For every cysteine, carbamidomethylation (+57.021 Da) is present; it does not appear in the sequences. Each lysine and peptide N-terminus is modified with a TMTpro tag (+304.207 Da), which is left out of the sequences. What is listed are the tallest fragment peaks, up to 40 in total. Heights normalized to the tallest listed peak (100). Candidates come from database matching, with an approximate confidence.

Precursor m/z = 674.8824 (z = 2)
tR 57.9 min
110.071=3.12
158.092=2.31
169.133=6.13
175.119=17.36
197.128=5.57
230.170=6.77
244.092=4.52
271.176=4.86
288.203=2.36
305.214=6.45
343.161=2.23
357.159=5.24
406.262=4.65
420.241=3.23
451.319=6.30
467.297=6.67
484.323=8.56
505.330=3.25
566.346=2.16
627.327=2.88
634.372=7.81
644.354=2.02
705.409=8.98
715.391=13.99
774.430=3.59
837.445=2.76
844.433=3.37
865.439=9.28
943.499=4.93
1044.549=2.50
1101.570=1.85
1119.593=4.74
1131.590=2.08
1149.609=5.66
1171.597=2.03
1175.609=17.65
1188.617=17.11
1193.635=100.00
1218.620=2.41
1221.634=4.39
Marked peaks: y1 +R 175.12 | y2 +I 288.20 | y4 +PV 484.32 | y5 +C 644.35 | y6 +A 715.39 | y7 +E 844.43 | y8 +V 943.50 | b1 +T 406.26 | b2 +V 505.33 | b3 +E 634.37 | b4 +A 705.41 | b5 +C 865.44 | y1-NH3 158.09 | y2-NH3 271.18 | y4-NH3 467.30 | y5-NH3 627.33 | a5 837.45 | int CPV 357.16 | whole tag 305.21
Putative peptide: TVEACPVIR
Probability correct: 99%
Modifications: only the fixed ones
Calculated monoisotopic mass: 1347.7505 Da
Precursor mass error: -0.2 ppm
Share of listed intensity explained: 37%
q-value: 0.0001
Species: Mus musculus

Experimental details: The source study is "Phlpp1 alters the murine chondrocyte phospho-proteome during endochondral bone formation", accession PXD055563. The origin of the sample is Mus musculus. Recorded for this sample: material: chondrocytes; extract: total protein (unenriched); fraction: 10. Peptides were generated by digestion with trypsin. The instrument in this experiment was Orbitrap Fusion Lumos.